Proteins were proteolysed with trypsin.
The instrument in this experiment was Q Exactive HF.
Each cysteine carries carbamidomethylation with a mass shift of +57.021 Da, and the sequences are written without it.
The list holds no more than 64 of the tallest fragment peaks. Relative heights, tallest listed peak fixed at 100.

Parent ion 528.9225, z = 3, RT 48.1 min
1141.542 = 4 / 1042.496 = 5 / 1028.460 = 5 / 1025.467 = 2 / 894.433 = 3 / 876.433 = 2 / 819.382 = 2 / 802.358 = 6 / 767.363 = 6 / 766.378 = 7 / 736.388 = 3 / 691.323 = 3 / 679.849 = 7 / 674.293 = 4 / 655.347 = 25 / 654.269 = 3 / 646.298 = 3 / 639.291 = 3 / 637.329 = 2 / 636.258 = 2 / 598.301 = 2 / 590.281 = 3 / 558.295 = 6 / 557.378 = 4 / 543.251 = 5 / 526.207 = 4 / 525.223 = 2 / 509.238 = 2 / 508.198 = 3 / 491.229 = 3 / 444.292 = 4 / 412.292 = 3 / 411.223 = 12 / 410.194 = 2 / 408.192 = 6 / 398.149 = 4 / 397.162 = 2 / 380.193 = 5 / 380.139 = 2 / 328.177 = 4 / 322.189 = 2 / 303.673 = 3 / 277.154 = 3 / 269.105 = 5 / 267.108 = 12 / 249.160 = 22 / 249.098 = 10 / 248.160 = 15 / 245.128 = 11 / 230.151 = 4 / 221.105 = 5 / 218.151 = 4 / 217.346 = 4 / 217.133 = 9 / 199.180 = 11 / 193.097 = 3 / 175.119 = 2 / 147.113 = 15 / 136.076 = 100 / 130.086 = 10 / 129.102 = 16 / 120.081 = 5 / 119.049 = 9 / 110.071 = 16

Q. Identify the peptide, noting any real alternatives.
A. YLEHMQQPFYTK 0.99

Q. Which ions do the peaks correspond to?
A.
136.076  immonium Y
655.347  y5
249.160  a2
129.102  y1-H2O
110.071  immonium H
147.113  y1
248.160  y2
411.223  y3
267.108  internal EH
245.128  internal PF
249.098  internal EH-H2O
130.086  y1-NH3
217.133  internal PF-CO
766.378  y6-NH3
558.295  y4
408.192  internal PFY
802.358  b6
543.251  b4
380.193  internal LEH
120.081  immonium F
1042.496  y8
269.105  internal HM
674.293  b5
398.149  internal EHM
526.207  internal EHMQ
328.177  y5++
230.151  y2-H2O
590.281  y9++
894.433  y7-NH3
646.298  y10-NH3++
277.154  b2
397.162  internal HMQ
1025.467  y8-NH3
380.139  internal EHM-H2O
509.238  internal PFYT
637.329  y5-H2O
525.223  internal HMQQ

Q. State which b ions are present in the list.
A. b2, b4, b5 and b6.